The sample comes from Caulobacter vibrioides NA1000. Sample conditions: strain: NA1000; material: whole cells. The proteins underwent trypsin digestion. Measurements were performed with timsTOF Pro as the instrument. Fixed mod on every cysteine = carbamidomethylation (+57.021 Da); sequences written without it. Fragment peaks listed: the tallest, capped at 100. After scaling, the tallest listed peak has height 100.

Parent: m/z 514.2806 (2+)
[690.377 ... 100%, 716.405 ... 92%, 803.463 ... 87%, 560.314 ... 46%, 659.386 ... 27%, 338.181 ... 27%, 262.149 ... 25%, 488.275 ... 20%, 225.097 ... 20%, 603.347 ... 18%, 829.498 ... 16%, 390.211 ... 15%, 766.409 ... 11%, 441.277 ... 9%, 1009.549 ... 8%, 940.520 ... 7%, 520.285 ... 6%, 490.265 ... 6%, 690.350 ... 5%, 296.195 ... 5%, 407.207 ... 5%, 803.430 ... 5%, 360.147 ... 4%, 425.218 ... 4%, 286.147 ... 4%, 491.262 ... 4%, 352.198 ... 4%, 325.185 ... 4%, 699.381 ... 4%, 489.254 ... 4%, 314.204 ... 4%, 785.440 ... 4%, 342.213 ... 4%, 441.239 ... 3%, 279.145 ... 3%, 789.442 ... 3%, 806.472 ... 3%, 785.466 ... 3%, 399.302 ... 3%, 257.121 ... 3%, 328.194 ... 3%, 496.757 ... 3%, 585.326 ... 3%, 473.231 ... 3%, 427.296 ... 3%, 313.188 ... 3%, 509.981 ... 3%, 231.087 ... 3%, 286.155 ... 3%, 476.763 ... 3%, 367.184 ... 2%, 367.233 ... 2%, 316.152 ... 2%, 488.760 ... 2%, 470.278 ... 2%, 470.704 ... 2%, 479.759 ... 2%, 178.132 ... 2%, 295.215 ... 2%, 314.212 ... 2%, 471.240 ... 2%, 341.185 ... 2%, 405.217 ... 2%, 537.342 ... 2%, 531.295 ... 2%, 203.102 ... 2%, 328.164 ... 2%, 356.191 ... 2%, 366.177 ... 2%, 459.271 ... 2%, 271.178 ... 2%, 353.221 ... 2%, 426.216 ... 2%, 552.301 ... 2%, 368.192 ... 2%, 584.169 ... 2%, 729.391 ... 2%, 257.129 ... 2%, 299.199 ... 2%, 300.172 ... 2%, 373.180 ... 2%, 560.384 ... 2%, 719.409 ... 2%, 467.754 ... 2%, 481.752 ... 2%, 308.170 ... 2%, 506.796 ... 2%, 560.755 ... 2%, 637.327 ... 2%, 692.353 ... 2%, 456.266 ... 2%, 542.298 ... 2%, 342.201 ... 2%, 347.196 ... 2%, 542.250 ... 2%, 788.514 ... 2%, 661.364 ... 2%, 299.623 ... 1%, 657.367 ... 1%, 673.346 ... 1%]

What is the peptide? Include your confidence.
SHLSLIDSR (confidence 99%)

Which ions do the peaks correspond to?
690.377 is y6 | 803.463 is y7 | 338.181 is b3 | 262.149 is y2 | 225.097 is b2 | 603.347 is y5 | 766.409 is b7 | 940.520 is y8 | 520.285 is b5-H2O | 490.265 is y4 | 407.207 is b4-H2O | 360.147 is y3-NH3 | 425.218 is b4 | 785.440 is y7-H2O | 585.326 is y5-H2O | 473.231 is y4-NH3 | 316.152 is IDS internal | 342.201 is LID internal | 673.346 is y6-NH3
Probable second peptide in the scan: AGALGVAVSQR [z=2] - 313.188 is b4 | 390.211 is y3 | 560.314 is y5 | 659.386 is y6 | 716.405 is y7